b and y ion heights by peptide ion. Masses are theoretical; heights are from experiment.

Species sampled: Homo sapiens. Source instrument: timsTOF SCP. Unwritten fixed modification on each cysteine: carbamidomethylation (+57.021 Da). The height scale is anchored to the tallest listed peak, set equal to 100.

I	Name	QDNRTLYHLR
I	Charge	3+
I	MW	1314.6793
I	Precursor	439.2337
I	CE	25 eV
288.203   64 [y2]; 351.208   69 [y5++]; 425.262   74 [y3]; 514.237   86 [b4]; 536.804   89 [y8++]; 588.325   33 [y4];
594.318   100 [y9++]; 701.409   61 [y5]

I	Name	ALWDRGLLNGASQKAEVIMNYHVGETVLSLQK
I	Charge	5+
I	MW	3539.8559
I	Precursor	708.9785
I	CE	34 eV
275.171   56 [y2]; 294.689   40 [y5++]; 371.208   63 [b3]; 388.255   42 [y3]; 475.287   58 [y4]; 520.288   21 [b9++];
548.799   65 [b10++]; 584.317   70 [b11++]; 588.372   87 [y5]; 605.843   41 [y11++]; 642.336   51 [b5]; 687.375   71 [y12++];
687.440   32 [y6]; 699.357   69 [b6]; 744.396   68 [y13++]; 788.488   35 [y7]; 791.428   28 [b15++]; 809.917   50 [y14++];
812.441   100 [b7]; 855.950   56 [b16++]; 866.459   46 [y15++]; 915.993   25 [y16++]; 917.530   35 [y8]; 925.525   35 [b8];
974.552   32 [y9]; 980.514   46 [y17++]; 1039.568   30 [b9]; 1073.620   49 [y10]

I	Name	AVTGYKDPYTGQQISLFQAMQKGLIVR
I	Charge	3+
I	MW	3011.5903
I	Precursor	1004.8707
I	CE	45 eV
272.160   85 [b3]; 274.187   59 [y2]; 329.182   50 [b4]; 387.271   96 [y3]; 492.245   47 [b5]; 500.355   75 [y4];
557.377   19 [y5]; 572.337   64 [y10++]; 620.340   69 [b6]; 641.309   40 [b12++]; 645.871   23 [y11++]; 685.472   46 [y6];
702.413   100 [y12++]; 705.338   73 [b13++]; 735.367   8 [b7]; 805.396   33 [b15++]; 813.531   8 [y7]; 944.571   41 [y8];
1143.667   9 [y10]

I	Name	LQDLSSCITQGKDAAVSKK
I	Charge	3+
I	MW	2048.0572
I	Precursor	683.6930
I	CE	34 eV
242.150   60 [b2]; 275.208   49 [y2]; 357.177   71 [b3]; 362.240   100 [y3]; 452.267   65 [y9++]; 461.308   41 [y4];
470.261   35 [b4]; 516.296   50 [y10++]; 532.345   7 [y5]; 557.293   51 [b5]; 603.382   47 [y6]; 623.362   25 [y12++];
666.335   67 [b12++]; 703.377   42 [y13++]; 718.409   41 [y7]; 746.893   48 [y14++]; 759.367   44 [b14++]; 790.409   100 [y15++];
794.885   8 [b15++]; 844.420   7 [b16++]; 846.504   46 [y8]; 846.951   37 [y16++]; 903.526   22 [y9]; 904.465   41 [y17++];
968.494   32 [y18++]; 1018.487   34 [b9]; 1031.584   9 [y10]; 1132.632   25 [y11]; 1245.716   28 [y12]

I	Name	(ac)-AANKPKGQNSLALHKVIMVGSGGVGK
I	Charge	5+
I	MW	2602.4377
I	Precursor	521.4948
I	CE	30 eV
204.134   54 [y2]; 303.203   59 [y3]; 360.224   82 [y4]; 396.208   90 [y9++]; 417.246   60 [y5]; 419.233   55 [b8++];
427.230   62 [b4]; 476.254   62 [b9++]; 504.278   60 [y6]; 519.770   71 [b10++]; 524.283   93 [b5]; 561.299   78 [y7];
566.331   38 [y12++]; 576.312   62 [b11++]; 611.831   83 [b12++]; 652.378   31 [b6]; 660.367   16 [y8]; 691.403   32 [y14++];
726.921   100 [y15++]; 791.408   20 [y9]; 837.458   27 [b8]; 951.501   8 [b9]; 1131.655   34 [y12]; 1151.617   34 [b11];
1222.654   7 [b12]; 1335.738   20 [b13]

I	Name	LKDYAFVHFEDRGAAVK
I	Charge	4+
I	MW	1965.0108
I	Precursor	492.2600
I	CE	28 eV
246.181   31 [y2]; 301.193   44 [y6++]; 317.218   30 [y3]; 358.706   20 [y7++]; 388.255   21 [y4]; 445.277   21 [y5];
496.762   68 [y9++]; 561.293   33 [b9++]; 565.291   100 [y10++]; 591.314   8 [b5]; 601.378   43 [y6]; 614.825   38 [y11++];
683.327   36 [b11++]; 688.359   52 [y12++]; 716.405   26 [y7]; 723.878   36 [y13++]; 738.382   9 [b6]; 761.378   22 [b12++];
805.410   21 [y14++]; 825.407   13 [b14++]; 845.448   23 [y8]; 860.926   29 [b15++]; 862.923   23 [y15++]; 974.509   9 [b8];
992.516   41 [y9]; 1129.575   21 [y10]

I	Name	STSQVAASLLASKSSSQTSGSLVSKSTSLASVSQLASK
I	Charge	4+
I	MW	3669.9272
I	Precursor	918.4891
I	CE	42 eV
305.182   52 [y3]; 404.178   70 [b4]; 418.266   89 [y4]; 503.246   82 [b5]; 546.325   100 [y5]; 574.283   49 [b6];
633.357   60 [y6]; 645.320   43 [b7]; 732.352   55 [b8]; 732.425   26 [y7]; 819.457   80 [y8]; 845.436   32 [b9];
890.494   62 [y9]; 958.520   79 [b10]; 1003.578   77 [y10]; 1019.555   61 [y21++]; 1040.032   67 [b22++]; 1090.610   85 [y11]

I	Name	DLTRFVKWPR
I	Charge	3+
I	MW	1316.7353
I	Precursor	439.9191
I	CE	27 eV
243.637   80 [b4++]; 272.172   58 [y2]; 317.171   50 [b5++]; 330.166   40 [b3]; 416.745   29 [y6++]; 458.251   59 [y3];
486.267   29 [b4]; 494.796   42 [y7++]; 523.793   62 [b8++]; 545.319   100 [y8++]; 586.346   9 [y4]; 601.861   33 [y9++];
633.336   37 [b5]; 685.414   73 [y5]; 732.404   21 [b6]; 860.499   28 [b7]

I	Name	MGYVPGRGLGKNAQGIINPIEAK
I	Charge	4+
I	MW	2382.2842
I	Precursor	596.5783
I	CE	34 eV
218.150   47 [y2]; 279.168   54 [y5++]; 347.193   65 [y3]; 352.133   64 [b3]; 451.201   19 [b4]; 460.277   21 [y4];
557.329   85 [y5]; 558.803   31 [b11++]; 577.332   100 [y11++]; 651.343   60 [b13++]; 671.372   23 [y6]; 698.401   50 [y13++];
784.456   53 [y7]; 800.425   52 [b16++]; 811.965   65 [y16++]; 954.562   16 [y9]; 1083.578   47 [b21++]

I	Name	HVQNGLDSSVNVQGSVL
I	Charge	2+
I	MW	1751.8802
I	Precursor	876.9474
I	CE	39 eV
231.170   33 [y2]; 237.135   52 [b2]; 365.193   63 [b3]; 375.224   72 [y4]; 503.282   41 [y5]; 536.258   61 [b5];
602.351   57 [y6]; 649.342   47 [b6]; 716.394   49 [y7]; 764.369   100 [b7]; 815.462   24 [y8]; 851.401   56 [b8];
938.433   25 [b9]; 989.526   25 [y10]; 1037.501   69 [b10]; 1151.544   70 [b11]; 1217.637   20 [y12]; 1250.612   27 [b12]

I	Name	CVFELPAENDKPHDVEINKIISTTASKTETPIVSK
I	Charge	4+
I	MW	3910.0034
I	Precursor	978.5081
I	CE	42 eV
260.106   100 [b2]; 333.213   54 [y3]; 407.175   38 [b3]; 536.217   45 [b4]; 543.350   64 [y5]; 649.301   99 [b5];
817.391   49 [b7]; 1002.583   36 [y9]; 1160.652   63 [y11]

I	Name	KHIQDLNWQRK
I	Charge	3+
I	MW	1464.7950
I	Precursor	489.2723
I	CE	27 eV
266.161   51 [b2]; 303.214   55 [y2]; 309.180   64 [y4++]; 311.669   44 [b5++]; 366.201   100 [y5++]; 368.211   37 [b6++];
379.245   22 [b3]; 422.743   84 [y6++]; 425.233   73 [b7++]; 431.272   73 [y3]; 480.257   52 [y7++]; 544.286   93 [y8++];
600.828   44 [y9++]; 617.352   27 [y4]; 622.331   39 [b5]; 669.357   60 [y10++]; 731.395   21 [y5]; 735.415   18 [b6];
844.479   53 [y6]; 849.458   66 [b7]; 959.506   22 [y7]; 1087.564   62 [y8]